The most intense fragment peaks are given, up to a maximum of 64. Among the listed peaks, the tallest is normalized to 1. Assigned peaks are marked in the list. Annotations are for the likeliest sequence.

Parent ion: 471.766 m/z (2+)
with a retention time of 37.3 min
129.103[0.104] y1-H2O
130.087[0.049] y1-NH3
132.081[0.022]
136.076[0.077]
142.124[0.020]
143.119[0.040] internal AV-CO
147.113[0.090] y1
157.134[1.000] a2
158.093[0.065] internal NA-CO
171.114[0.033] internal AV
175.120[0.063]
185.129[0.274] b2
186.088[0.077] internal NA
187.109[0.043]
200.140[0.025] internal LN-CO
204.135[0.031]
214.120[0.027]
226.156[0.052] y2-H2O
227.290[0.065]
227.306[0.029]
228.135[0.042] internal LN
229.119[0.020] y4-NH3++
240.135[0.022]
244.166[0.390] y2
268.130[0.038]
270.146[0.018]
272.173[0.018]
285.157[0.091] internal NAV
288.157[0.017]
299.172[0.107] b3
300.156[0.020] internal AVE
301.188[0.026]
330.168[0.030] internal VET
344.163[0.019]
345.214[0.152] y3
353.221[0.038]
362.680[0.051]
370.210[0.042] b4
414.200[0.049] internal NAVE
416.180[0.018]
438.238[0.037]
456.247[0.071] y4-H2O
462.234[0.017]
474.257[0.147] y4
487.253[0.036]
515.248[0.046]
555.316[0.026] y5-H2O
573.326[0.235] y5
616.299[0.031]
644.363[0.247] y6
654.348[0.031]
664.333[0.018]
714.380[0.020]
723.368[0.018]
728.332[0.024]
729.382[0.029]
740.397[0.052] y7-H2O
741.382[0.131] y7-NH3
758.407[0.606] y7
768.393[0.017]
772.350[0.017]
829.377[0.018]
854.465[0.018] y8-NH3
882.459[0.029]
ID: ALNAVETPK - 99%
Mods: none
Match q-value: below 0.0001
Observed mass: 941.517 Da

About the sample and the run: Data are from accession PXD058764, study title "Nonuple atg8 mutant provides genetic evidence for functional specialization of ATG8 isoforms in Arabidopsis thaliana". Sample organism: Arabidopsis thaliana. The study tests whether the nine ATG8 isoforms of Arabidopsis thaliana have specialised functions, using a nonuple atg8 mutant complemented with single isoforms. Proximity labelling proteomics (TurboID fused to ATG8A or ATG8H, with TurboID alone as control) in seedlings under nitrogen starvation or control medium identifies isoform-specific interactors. Recorded for this sample: strain: Col-0; material: seedlings, 7-day-old; extract: streptavidin pull-down of biotinylated proteins, on-bead trypsin digest. Proteins were cut into peptides with trypsin. Fragmentation: HCD; instrument: Orbitrap Exploris 480.